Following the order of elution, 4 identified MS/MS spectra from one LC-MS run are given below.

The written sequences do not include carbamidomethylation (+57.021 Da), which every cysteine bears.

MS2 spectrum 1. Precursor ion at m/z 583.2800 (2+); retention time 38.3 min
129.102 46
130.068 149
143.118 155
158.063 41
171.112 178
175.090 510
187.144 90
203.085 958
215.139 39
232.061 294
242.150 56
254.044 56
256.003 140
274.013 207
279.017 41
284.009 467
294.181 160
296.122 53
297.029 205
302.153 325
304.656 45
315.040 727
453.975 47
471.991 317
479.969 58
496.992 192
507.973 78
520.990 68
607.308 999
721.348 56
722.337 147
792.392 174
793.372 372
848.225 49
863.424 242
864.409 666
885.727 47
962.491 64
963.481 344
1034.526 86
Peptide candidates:
#1 MAVAAN(deam)PSEFK (secure, 99%)
Explained peaks: y5 at 607.308, b2 at 203.085, y8 at 864.409, a2 at 175.090, y7 at 793.372, y9 at 963.481, b3 at 302.153, internal AV at 171.112, y2 at 294.181, internal AV-CO at 143.118, y6 at 722.337, internal AVA at 242.150, y1-H2O at 129.102

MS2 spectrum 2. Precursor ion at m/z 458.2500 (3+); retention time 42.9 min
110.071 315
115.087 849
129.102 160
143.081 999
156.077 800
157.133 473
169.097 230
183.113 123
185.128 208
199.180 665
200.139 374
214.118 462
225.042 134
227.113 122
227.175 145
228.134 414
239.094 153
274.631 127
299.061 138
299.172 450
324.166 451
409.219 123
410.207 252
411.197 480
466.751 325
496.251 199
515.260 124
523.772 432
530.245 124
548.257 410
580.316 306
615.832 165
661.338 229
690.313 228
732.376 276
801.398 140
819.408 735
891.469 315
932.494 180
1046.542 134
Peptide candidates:
#1 AAALNLSALHSPAH (secure, 99%)
Explained peaks: b2 at 143.081, a2 at 115.087, y1 at 156.077, y8 at 819.408, y4 at 411.197, internal AL-CO at 157.133, b3 at 214.118, y3 at 324.166, internal ALN at 299.172, y10++ at 523.772, internal LN at 228.134, y5 at 548.257, internal LN-CO at 200.139, y9++ at 466.751, H immonium at 110.071, y11++ at 580.316, y7 at 732.376, y8++ at 410.207, internal PA at 169.097, y6 at 661.338, internal AL at 185.128, y9 at 932.494, y12++ at 615.832, y8-H2O at 801.398, y10 at 1046.542, y5++ at 274.631, y5-H2O at 530.245, y10-NH3++ at 515.260, internal SALH at 409.219, y2 at 227.113

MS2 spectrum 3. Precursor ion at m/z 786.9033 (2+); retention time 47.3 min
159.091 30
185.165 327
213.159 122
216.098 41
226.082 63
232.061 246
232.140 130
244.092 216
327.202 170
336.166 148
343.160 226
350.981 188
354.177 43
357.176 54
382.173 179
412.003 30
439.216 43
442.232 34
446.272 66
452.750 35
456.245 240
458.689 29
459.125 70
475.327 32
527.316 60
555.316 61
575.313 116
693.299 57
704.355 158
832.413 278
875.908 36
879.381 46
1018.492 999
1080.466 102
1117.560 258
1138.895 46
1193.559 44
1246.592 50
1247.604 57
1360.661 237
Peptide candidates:
#1 VINEVWQEETIGR (secure, 99%)
Explained peaks: y8 at 1018.492, a2 at 185.165, y7 at 832.413, y9 at 1117.560, b4 at 456.245, internal NEV at 343.160, internal NE at 244.092, b3 at 327.202, y6 at 704.355, y2 at 232.140, b2 at 213.159, y5 at 575.313, y4 at 446.272, internal NE-H2O at 226.082, b5 at 555.316, a5 at 527.316, y10 isotope at 1247.604, internal INE at 357.176, y10 at 1246.592, b4-NH3 at 439.216, internal NE-CO at 216.098, W immonium at 159.091

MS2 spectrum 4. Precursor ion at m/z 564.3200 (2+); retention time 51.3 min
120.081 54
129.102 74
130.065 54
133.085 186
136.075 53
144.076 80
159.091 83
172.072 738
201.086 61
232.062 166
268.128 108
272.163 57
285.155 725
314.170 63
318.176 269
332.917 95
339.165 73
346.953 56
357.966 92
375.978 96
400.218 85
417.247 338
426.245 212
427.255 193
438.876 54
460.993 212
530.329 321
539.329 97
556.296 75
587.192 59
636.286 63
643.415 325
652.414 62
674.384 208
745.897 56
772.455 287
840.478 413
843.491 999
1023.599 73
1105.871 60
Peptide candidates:
#1 NGIAELLVNGK (probable, 90%)
Explained peaks: y8 at 843.491, b2 at 172.072, b3 at 285.155, y4 at 417.247, y6 at 643.415, y5 at 530.329, y7 at 772.455, y3 at 318.176, internal IAEL at 427.255, b3-NH3 at 268.128, y4-NH3 at 400.218, a2 at 144.076, y1-H2O at 129.102, b4-NH3 at 339.165, internal IAE at 314.170, internal AE at 201.086

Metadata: The sample is from Homo sapiens. Fragmentation was done with HCD.